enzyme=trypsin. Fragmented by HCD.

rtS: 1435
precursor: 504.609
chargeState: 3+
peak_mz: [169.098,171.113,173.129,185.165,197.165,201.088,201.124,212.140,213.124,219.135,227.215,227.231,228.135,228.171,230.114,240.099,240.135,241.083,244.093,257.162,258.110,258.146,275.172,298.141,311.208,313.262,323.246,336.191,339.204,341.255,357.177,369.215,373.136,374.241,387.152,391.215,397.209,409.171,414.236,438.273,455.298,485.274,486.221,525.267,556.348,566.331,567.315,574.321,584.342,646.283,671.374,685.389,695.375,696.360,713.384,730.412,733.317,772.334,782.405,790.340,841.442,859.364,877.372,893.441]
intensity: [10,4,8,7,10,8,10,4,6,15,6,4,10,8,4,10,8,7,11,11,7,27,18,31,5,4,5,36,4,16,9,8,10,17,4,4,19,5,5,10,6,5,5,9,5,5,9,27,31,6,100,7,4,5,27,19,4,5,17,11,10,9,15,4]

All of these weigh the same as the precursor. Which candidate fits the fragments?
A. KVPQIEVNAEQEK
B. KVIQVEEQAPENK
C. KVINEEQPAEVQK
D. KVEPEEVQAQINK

The answer is C. Matched b and y ions stand at 1 for A, 2 for B, 11 for C and 2 for D.

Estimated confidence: 0.99
Peaks accounted for: {"y2 +QK": 275.172, "y3 +V": 374.241, "y5 +AE": 574.321, "y6 +P": 671.374, "y6++": 336.191, "b2 +KV": 228.171, "b3 +I": 341.255, "b4 +N": 455.298, "b5 +E": 584.342, "b6 +E": 713.384, "b7 +Q": 841.442, "y2-H2O": 257.162, "y2-NH3": 258.146, "y4-H2O": 485.274, "y7-NH3": 782.405, "y7-H2O++": 391.215, "b3-H2O": 323.246, "b4-NH3": 438.273, "b5-H2O": 566.331, "b5-NH3": 567.315, "b6-H2O": 695.375, "b6-NH3": 696.360, "a3": 313.262, "a5": 556.348, "a6": 685.389, "int(PA)": 169.098, "int(AE)": 201.088, "int(IN)": 228.135, "int(EQ-CO)": 230.114, "int(EQ-H2O)": 240.099, "int(NE)": 244.093, "int(EQ)": 258.110, "int(PAE)": 298.141, "int(INE)": 357.177, "int(NEE)": 373.136, "int(EEQ)": 387.152, "int(PAEV)": 397.209, "int(INEE)": 486.221, "int(PAEVQ)": 525.267}